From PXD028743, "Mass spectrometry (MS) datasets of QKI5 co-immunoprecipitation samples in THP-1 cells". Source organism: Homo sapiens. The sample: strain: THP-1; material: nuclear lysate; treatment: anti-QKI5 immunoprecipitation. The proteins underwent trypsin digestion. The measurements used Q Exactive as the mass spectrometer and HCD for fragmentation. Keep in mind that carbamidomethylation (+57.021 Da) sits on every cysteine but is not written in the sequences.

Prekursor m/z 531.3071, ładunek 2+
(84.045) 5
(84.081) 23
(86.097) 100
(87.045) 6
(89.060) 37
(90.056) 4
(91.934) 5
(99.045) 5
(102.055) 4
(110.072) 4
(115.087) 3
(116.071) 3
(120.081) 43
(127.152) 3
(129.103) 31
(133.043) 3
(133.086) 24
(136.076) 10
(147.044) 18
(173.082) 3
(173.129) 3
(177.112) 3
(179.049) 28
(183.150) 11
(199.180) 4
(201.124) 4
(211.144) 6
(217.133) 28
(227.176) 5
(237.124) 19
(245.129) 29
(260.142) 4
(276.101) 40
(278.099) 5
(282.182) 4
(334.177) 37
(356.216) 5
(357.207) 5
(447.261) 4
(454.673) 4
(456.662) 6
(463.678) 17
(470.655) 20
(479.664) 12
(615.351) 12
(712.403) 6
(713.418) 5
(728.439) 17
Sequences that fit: {"MKILELPFA": "98%"}
Mods: none | Molecular formula: C51H84N10O12S | Theoretical neutral mass: 1060.5991 Da | Bond coverage: 5 of 8 | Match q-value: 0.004 | Measured neutral mass: 1060.600 Da | Stretches of unproven order: M1-K2, I3-E5
Fragment ions:
(84.045) 5 "imm. E-H2O"
(84.081) 23 "imm. K-NH3"
(86.097) 100 "imm. L/I"
(87.045) 6 "?"
(89.060) 37 "?"
(90.056) 4 "y1"
(91.934) 5 "?"
(99.045) 5 "?"
(102.055) 4 "imm. E"
(110.072) 4 "?"
(115.087) 3 "?"
(116.071) 3 "?"
(120.081) 43 "imm. F"
(127.152) 3 "?"
(129.103) 31 "?"
(133.043) 3 "?"
(133.086) 24 "?"
(136.076) 10 "?"
(147.044) 18 "?"
(173.082) 3 "?"
(173.129) 3 "?"
(177.112) 3 "?"
(179.049) 28 "?"
(183.150) 11 "?"
(199.180) 4 "?"
(201.124) 4 "?"
(211.144) 6 "?"
(217.133) 28 "?"
(227.176) 5 "?"
(237.124) 19 "y2"
(245.129) 29 "?"
(260.142) 4 "b2"
(276.101) 40 "?"
(278.099) 5 "?"
(282.182) 4 "?"
(334.177) 37 "y3"
(356.216) 5 "internal ILE"
(357.207) 5 "?"
(447.261) 4 "y4"
(454.673) 4 "?"
(456.662) 6 "?"
(463.678) 17 "?"
(470.655) 20 "?"
(479.664) 12 "?"
(615.351) 12 "b5"
(712.403) 6 "?"
(713.418) 5 "?"
(728.439) 17 "b6"